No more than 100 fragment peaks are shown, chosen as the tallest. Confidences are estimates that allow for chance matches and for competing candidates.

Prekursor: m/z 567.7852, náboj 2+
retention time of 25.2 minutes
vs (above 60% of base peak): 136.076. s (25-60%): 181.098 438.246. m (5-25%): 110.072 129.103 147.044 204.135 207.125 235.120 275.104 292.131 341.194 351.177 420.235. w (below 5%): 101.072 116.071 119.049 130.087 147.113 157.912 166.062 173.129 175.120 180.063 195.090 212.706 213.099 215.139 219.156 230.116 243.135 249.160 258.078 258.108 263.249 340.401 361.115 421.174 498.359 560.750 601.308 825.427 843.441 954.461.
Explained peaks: {"147.113": "y_1", "204.135": "y_2", "341.194": "y_3", "438.246": "y_4", "601.308": "y_5", "843.441": "y_7", "292.131": "b_2", "421.174": "b_3", "129.103": "y_1-H2O", "130.087": "y_1-NH3", "420.235": "y_4-H2O", "825.427": "y_7-H2O", "954.461": "y_8-NH3", "275.104": "b_2-NH3", "195.090": "int(HG)", "207.125": "int(PH-CO)", "215.139": "int(EL-CO)", "230.116": "int(QE-CO)", "235.120": "int(PH)", "243.135": "int(EL)", "258.108": "int(QE)", "101.072": "imm(Q)", "110.072": "imm(H)", "136.076": "imm(Y)"}
Best candidate: YQELYPHGK
Confidence: confident
Also possible: nothing close
Modifications: none
Calculated mass: 1133.5506 Da
Mass error: +4.7 ppm
Matched intensity: 79%
Backbone bonds with an ion: 7 of 8
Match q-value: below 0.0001
From protein: Cyclic nucleotide-binding domain protein (FUT82_12820, A0A0B7H2L8)
Protein positions: 153-161
Neutral mass: 1133.556 Da
Residues the ladder does not order: Y1-Q2

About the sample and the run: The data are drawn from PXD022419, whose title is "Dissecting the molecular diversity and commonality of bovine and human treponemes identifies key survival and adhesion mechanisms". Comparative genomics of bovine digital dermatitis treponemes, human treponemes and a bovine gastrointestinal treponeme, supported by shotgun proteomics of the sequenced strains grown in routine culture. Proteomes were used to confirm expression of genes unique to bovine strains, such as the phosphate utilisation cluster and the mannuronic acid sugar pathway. Recorded for this sample: material: cell pellet. The peptides come from proteins digested with trypsin. Instrument used: Q Exactive.